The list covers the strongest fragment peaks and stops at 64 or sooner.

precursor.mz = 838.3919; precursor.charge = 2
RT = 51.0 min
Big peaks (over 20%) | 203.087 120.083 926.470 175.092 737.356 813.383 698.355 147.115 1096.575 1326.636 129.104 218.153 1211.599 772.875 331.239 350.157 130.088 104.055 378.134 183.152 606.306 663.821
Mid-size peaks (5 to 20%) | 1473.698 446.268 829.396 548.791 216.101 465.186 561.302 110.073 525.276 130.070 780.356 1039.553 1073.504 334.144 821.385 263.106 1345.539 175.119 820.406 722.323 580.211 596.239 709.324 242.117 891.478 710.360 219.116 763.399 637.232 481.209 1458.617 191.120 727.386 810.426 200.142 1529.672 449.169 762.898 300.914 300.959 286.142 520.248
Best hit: MAFDN[+0.9840]GILDHDDLAK
P(correct): 99%
Modifications: deamidation on N5 | Molecular formula: C72H110N18O26S | Explained intensity: 79% | Bond coverage: 13 of 14 | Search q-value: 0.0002 | Taxon: Leuconostoc gasicomitatum | Measured neutral mass: 1674.769 Da | Order taken from the database: H10-D11
Ion assignments:
104.055	immonium M
110.073	immonium H
120.083	immonium F
129.104	y1-H2O
130.088	y1-NH3
147.115	y1
175.092	a2
191.120	int AF-CO
200.142	y2-H2O
203.087	b2
218.153	y2
219.116	int AF
263.106	int FD
286.142	int N[+0.9840]GI
331.239	y3
334.144	int AFD
350.157	b3
378.134	int FDN[+0.9840]
446.268	y4
449.169	int AFDN[+0.9840]
465.186	b4
481.209	int LDHD
548.791	y10++
580.211	b5
606.306	y11++
637.232	b6
663.821	y12++
698.355	y6
737.356	y13++
772.875	y14++
813.383	y7
829.396	precursor-H2O++
926.470	y8
1039.553	y9
1096.575	y10
1211.599	y11
1326.636	y12
1473.698	y13
1529.672	b14

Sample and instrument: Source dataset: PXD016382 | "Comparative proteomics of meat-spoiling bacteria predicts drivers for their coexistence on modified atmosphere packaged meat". Experimental condition: material: bacterial cells; medium: meat simulation medium; time: exponential growth phase. Digest: trypsin. Instrument = Q Exactive HF-X; fragmentation = HCD.